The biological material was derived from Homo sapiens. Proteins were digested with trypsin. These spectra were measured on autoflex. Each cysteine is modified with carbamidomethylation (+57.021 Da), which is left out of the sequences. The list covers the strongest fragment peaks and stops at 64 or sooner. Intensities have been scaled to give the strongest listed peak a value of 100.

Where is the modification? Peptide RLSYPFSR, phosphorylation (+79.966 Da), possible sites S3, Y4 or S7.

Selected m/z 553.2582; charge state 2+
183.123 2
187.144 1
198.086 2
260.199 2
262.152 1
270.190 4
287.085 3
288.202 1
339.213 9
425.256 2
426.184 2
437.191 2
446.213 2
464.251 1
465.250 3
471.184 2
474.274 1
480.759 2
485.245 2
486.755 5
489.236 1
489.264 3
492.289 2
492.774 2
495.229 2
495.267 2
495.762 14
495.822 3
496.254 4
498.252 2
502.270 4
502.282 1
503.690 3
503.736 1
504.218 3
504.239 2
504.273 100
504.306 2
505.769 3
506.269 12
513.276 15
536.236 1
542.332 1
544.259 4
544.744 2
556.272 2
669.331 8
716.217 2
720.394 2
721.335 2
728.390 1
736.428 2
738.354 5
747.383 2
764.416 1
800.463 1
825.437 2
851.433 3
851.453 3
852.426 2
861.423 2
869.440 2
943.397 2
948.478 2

Site = S3; peptide = RLS[+79.9663]YPFSR. Judged by b_3 at 437.191 and y_5 at 669.331, the fit is to S3 and not to Y4. Localization to S3 is in line with b_3 at 437.191, y_4 at 506.269 and y_5 at 669.331; localization to S7 is not.

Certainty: 0.99
What each peak is: 504.27 (parent-H3PO4^2) | 506.27 (y_4) | 339.21 (b_3-H3PO4) | 669.33 (y_5) | 738.35 (y_6-H3PO4) | 502.27 (b_4-H3PO4) | 270.19 (b_2) | 544.26 (parent-H2O^2) | 851.43 (y_7-H3PO4) | 544.74 (parent-NH3^2) | 437.19 (b_3) | 262.15 (y_2) | 489.24 (y_4-NH3)